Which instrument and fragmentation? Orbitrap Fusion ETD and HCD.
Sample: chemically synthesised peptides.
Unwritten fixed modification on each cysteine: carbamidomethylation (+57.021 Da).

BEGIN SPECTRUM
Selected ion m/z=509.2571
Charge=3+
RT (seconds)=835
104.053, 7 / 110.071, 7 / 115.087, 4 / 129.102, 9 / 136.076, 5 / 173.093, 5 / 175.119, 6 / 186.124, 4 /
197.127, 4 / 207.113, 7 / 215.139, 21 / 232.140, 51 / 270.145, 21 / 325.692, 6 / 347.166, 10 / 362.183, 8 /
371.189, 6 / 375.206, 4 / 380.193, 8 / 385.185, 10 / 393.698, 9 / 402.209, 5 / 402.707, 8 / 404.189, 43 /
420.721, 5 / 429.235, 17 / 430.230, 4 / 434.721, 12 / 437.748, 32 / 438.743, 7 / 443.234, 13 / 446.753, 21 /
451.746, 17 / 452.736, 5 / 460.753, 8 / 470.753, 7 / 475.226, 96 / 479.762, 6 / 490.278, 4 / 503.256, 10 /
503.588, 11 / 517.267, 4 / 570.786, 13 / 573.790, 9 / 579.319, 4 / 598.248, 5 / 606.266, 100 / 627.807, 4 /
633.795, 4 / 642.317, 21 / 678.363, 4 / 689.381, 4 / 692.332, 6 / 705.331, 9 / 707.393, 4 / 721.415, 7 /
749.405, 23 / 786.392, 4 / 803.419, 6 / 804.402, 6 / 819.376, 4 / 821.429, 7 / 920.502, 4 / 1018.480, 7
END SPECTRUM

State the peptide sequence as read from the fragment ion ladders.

The precursor at m/z 509.2571 with charge 3+ has a neutral mass of 1524.749 Da.

For the y series, read from the C-terminus and start from water plus a proton (19.018):
y1 175.119: +156.101 = R
y2 232.140: +57.021 = G
y3 347.166: +115.026 = a gap consistent with D
y4 404.189: +57.023 = G
y5 475.226: +71.037 = A
y6 606.266: +131.040 = M
y7 705.331: +99.065 = V
y8 819.376: +114.045 = N
y10 1018.480: +199.104 = a gap (could be A + Q, in either order)
Gap from the last y ion to MH+: 507.28 = unidentified residues

The b ions, taken from the N-terminus, build up from a proton (1.007):
b ion 380.193: +379.186 = unidentified residues
b ion 579.319: +199.126 = a gap (could be A + K, in either order)
b ion 707.393: +128.074 = Q
b ion 821.429: +114.036 = N
b ion 920.502: +99.073 = V

Given the precursor mass, the b ion at 380.193 and the y ion at 1018.480 break bonds that are 128.09 apart: K
Given the precursor mass, the b ion at 579.319 and the y ion at 1018.480 break bonds that are 71.03 apart: A

From these steps alone: {379.186}KAQNVMAG{115.026}GR.

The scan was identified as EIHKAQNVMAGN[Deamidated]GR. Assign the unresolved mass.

EIH accounts for the 379.186 gap (calc. 379.186).
N[Deamidated] accounts for the 115.026 gap (calc. 115.027).
The whole peptide comes to 1524.747 Da, against 1524.749 measured.

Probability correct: 99%
Identified fragments:
imm. M	104.053
imm. H	110.071
y(1)	175.119
a(2)	215.139
y(2)	232.140
y(3)	347.166
b(3)-H2O	362.183
b(3)	380.193
b(7)-H2O^2	402.209
b(7)-NH3^2	402.707
y(4)	404.189
b(8)-H2O^2	451.746
b(8)^2	460.753
y(5)	475.226
b(4)-H2O	490.278
p-H2O^3	503.256
p-NH3^3	503.588
b(9)-H2O^2	517.267
y(11)^2	573.790
b(5)	579.319
y(6)	606.266
y(12)-NH3^2	633.795
y(12)^2	642.317
b(6)-H2O	689.381
y(7)	705.331
b(6)	707.393
b(7)-H2O	803.419
b(7)-NH3	804.402
y(8)	819.376
b(7)	821.429
b(8)	920.502
y(10)	1018.480